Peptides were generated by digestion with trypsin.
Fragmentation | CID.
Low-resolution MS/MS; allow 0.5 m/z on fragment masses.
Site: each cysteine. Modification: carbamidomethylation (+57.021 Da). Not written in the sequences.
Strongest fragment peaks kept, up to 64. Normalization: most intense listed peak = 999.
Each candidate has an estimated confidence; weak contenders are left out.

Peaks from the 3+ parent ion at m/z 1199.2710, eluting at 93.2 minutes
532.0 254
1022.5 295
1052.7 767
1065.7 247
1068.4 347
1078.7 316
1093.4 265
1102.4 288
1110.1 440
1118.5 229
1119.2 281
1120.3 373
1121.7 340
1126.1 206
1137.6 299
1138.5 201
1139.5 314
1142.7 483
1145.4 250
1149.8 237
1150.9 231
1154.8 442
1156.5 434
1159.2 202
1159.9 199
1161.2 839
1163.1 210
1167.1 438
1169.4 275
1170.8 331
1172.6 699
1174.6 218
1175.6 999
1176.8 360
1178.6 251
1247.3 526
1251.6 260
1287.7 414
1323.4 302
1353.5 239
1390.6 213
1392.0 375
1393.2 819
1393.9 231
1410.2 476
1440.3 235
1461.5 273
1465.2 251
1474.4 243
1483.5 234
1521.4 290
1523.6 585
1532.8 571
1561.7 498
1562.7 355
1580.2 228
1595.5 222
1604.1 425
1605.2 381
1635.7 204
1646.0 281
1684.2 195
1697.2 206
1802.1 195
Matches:
1. ASMVPSTYHSVSPPGYTILDVDANAMLFVGGLTGK 90%
Modifications: none; Matched intensity: 27%; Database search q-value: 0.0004; Residues whose order the peaks leave open: A1-V4, P5-D20, A23-A25, L27-F28, G31-T33, G34-K35
Assignments: y10 1022.5; b20++ 1052.7; y11 or b21-H2O++ 1093.4; b21++ 1102.4; b22++ 1159.9; y23++ or y34+++ 1175.6; b25++ 1287.7; b26++ 1353.5; y14 1393.9; b28-H2O++ 1474.4; b28++ 1483.5; b29++ 1532.8; b30++ 1561.7; y31-H2O++ 1595.5; y31++ 1604.1; b33++ 1697.2